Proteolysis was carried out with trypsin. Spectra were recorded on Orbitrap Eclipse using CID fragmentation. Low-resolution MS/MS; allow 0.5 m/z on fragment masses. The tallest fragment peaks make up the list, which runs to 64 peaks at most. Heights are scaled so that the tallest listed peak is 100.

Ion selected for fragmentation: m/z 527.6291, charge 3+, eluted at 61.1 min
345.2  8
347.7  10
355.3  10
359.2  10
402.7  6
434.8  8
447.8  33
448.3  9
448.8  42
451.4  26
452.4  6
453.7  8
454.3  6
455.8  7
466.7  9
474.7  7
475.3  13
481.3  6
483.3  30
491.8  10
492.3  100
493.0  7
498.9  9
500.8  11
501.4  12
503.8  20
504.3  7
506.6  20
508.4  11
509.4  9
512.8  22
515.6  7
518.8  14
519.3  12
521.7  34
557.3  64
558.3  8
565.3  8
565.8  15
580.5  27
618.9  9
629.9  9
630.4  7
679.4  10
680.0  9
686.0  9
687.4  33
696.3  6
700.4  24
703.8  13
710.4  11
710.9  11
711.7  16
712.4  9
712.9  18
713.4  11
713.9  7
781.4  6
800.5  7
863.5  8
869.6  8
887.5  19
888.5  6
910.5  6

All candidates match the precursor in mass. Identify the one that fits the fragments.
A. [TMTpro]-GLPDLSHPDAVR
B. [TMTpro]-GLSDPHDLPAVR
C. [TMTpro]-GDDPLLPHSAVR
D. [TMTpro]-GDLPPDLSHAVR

Option A: [TMTpro]-GLPDLSHPDAVR.

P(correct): 0.99
Peaks accounted for: 557.3: y5; 521.7: precursor-H2O+++; 447.8: y8++; 687.4: b4; 512.8: b7++; 887.5: b6; 475.3: b2; 347.7: y6++; 618.9: b9++; 558.3: y5 M+1; 345.2: y3; 800.5: b5; 888.5: b6 M+1; 781.4: y7